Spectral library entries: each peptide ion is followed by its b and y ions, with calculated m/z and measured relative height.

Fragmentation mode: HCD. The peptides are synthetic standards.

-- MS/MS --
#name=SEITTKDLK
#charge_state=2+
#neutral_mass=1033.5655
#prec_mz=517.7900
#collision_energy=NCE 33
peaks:
147.113; 33 = y1
217.082; 100 = b2
260.197; 68 = y2
330.166; 11 = b3
353.211; 4 = y6(2+)
375.224; 17 = y3
409.753; 18 = y7(2+)
431.214; 6 = b4
474.274; 3 = y8(2+)
503.319; 13 = y4
604.366; 31 = y5
660.356; 2 = b6
705.414; 97 = y6
775.383; 34 = b7
818.498; 57 = y7
888.467; 3 = b8
947.541; 1 = y8

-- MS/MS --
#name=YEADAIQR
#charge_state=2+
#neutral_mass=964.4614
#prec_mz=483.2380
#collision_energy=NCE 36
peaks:
175.119; 27 = y1
293.113; 31 = b2
303.178; 13 = y2
364.150; 2 = b3
416.262; 13 = y3
487.299; 91 = y4
602.326; 30 = y5
673.363; 100 = y6
802.405; 34 = y7

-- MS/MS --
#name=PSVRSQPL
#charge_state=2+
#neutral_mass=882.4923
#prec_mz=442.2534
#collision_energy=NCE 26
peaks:
132.102; 7 = y1
185.092; 7 = b2
229.155; 71 = y2
328.180; 26 = b6(2+)
376.706; 20 = b7(2+)
393.727; 2 = y7(2+)
440.262; 4 = b4
527.294; 3 = b5
600.346; 5 = y5
655.352; 100 = b6
699.415; 18 = y6
786.447; 47 = y7

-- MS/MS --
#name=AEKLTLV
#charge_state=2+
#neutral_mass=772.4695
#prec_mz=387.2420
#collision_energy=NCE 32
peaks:
118.086; 100 = y1
201.087; 17 = b2
231.170; 15 = y2
329.182; 10 = b3
332.218; 3 = y3
442.266; 29 = b4
543.314; 54 = b5
573.397; 21 = y5
656.398; 14 = b6
702.440; 5 = y6

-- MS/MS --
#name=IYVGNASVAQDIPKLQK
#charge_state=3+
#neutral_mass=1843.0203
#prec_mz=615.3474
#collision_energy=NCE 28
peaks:
147.113; 3 = y1
275.171; 5 = y2
277.155; 56 = b2
307.205; 1 = y5(2+)
363.747; 1 = y6(2+)
376.223; 5 = b3
388.255; 4 = y3
433.245; 1 = b4
485.290; 2 = y8(2+)
516.350; 1 = y4
520.809; 5 = y9(2+)
570.343; 3 = y10(2+)
613.403; 34 = y5
613.859; 11 = y11(2+)
649.377; 10 = y12(2+)
706.399; 11 = y13(2+)
734.910; 66 = y14(2+)
784.444; 100 = y15(2+)
785.435; 18 = b15(2+)
841.514; 11 = y7
865.975; 27 = y16(2+)
969.573; 9 = y8
1040.610; 25 = y9
1118.548; 1 = b11
1139.678; 7 = y10
1226.710; 7 = y11
1297.747; 1 = y12

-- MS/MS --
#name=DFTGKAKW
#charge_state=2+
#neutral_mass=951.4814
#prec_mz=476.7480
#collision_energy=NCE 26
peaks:
205.097; 37 = y1
263.103; 45 = b2
295.176; 1 = y5(2+)
333.192; 10 = y2
345.700; 43 = y6(2+)
364.150; 13 = b3
404.229; 10 = y3
419.235; 36 = y7(2+)
421.172; 2 = b4
532.324; 5 = y4
549.267; 5 = b5
589.346; 48 = y5
620.304; 15 = b6
690.393; 100 = y6
748.399; 22 = b7

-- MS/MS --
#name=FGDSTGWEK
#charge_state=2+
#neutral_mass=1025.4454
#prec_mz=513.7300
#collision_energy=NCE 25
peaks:
147.113; 8 = y1
205.097; 35 = b2
276.155; 6 = y2
320.124; 19 = b3
407.156; 5 = b4
462.235; 3 = y3
508.204; 2 = b5
519.256; 17 = y4
620.304; 19 = y5
707.336; 31 = y6
751.305; 1 = b7
822.363; 64 = y7
879.384; 100 = y8

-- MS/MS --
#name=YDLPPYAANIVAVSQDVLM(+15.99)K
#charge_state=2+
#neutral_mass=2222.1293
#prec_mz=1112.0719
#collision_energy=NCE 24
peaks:
279.098; 1 = b2
392.182; 1 = b3
407.232; 3 = y3
489.234; 2 = b4
749.350; 3 = b6
820.388; 7 = b7
836.418; 12 = y7
891.425; 3 = b8
916.485; 100 = y17(2+)
935.487; 3 = y8
973.027; 11 = y18(2+)
1006.524; 9 = y9
1105.592; 8 = y10
1118.552; 5 = b10
1217.620; 4 = b11
1218.676; 4 = y11
1288.657; 1 = b12
1332.719; 5 = y12
1387.726; 6 = b13
1403.756; 8 = y13
1474.758; 5 = b14
1734.909; 6 = y16
1831.962; 1 = y17

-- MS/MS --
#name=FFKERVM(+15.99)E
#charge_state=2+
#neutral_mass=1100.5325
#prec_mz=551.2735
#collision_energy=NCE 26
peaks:
148.060; 1 = y1
295.096; 4 = y2
295.144; 9 = b2
394.164; 1 = y3
404.205; 30 = y6(2+)
423.239; 1 = b3
477.747; 30 = b7(2+)
550.265; 5 = y4
552.282; 100 = b4
679.308; 22 = y5
708.383; 2 = b5
807.403; 40 = y6
954.487; 5 = b7

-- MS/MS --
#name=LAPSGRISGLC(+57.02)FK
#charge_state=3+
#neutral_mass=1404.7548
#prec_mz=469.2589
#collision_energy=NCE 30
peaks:
147.113; 7 = y1
185.128; 16 = b2
294.181; 7 = y2
454.212; 4 = y3
519.282; 13 = y9(2+)
562.798; 72 = y10(2+)
611.324; 100 = y11(2+)
624.317; 2 = y5
646.843; 13 = y12(2+)
711.349; 2 = y6

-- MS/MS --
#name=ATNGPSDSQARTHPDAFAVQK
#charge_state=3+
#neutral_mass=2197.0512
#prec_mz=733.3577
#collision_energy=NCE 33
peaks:
147.113; 54 = y1
173.092; 43 = b2
275.171; 36 = y2
344.156; 11 = b4
374.240; 7 = y3
438.235; 36 = y8(2+)
445.277; 11 = y4
663.382; 14 = y6
734.886; 7 = y13(2+)
778.409; 57 = y7
835.916; 14 = y15(2+)
875.462; 57 = y8
877.398; 11 = b17(2+)
879.432; 36 = y16(2+)
912.917; 32 = b18(2+)
927.958; 79 = y17(2+)
956.469; 100 = y18(2+)
962.451; 21 = b19(2+)
1013.490; 43 = y19(2+)

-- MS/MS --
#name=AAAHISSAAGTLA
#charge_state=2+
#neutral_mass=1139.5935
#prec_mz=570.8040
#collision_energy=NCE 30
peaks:
143.081; 17 = b2
203.139; 75 = y2
214.119; 6 = b3
304.187; 3 = y3
390.704; 6 = b9(2+)
419.214; 7 = b10(2+)
432.245; 6 = y5
469.738; 31 = b11(2+)
503.282; 56 = y6
526.280; 7 = b12(2+)
709.363; 17 = b8
780.400; 27 = b9
837.421; 42 = b10
938.469; 100 = b11
998.527; 3 = y11
1051.553; 4 = b12

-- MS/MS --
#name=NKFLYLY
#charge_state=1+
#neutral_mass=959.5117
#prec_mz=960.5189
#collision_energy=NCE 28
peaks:
243.145; 34 = b2
295.165; 8 = y2
390.214; 50 = b3
503.298; 73 = b4
666.361; 85 = b5
718.381; 4 = y5
779.445; 100 = b6
846.476; 4 = y6